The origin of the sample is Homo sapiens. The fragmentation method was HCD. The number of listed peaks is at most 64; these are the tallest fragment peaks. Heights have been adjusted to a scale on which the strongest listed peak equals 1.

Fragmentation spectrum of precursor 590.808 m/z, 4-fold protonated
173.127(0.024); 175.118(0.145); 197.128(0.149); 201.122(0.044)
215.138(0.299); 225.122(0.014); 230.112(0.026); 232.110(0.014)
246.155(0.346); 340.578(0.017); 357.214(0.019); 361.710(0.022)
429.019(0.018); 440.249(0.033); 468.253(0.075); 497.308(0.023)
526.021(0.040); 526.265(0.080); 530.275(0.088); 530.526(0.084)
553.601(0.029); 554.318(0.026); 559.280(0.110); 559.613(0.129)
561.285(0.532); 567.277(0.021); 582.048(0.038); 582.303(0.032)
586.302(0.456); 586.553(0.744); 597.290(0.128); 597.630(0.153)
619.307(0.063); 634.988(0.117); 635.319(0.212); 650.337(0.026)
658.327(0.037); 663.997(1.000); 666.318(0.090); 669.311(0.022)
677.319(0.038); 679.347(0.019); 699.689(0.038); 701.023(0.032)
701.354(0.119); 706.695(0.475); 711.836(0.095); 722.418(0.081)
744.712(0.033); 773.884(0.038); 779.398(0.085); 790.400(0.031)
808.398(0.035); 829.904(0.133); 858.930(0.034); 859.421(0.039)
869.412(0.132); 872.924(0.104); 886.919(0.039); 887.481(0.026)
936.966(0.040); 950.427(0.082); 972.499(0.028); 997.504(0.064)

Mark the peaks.
173.127 is internal SL-CO, 175.118 is y1, 201.122 is internal SL, 215.138 is a2, 225.122 is b2-H2O, 246.155 is y2, 440.249 is b4-H2O, 468.253 is y7^2+, 530.275 is y17^4+, 530.526 is y17^4+ iso1, 554.318 is b5-NH3, 559.280 is y13^3+, 559.613 is y13^3+ iso1, 561.285 is y9^2+, 586.302 is prec-H2O^4+, 586.553 is prec-NH3^4+, 597.290 is y14^3+, 597.630 is y14^3+ iso1, 634.988 is y15^3+, 635.319 is y15^3+ iso1, 663.997 is y16^3+, 666.318 is y5, 706.695 is y17^3+, 711.836 is y11^2+, 779.398 is y6, 829.904 is y13-NH3^2+, 886.919 is y14-NH3^2+

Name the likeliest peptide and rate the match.
- ELKSLNPRWDGERLYQEAR (99%)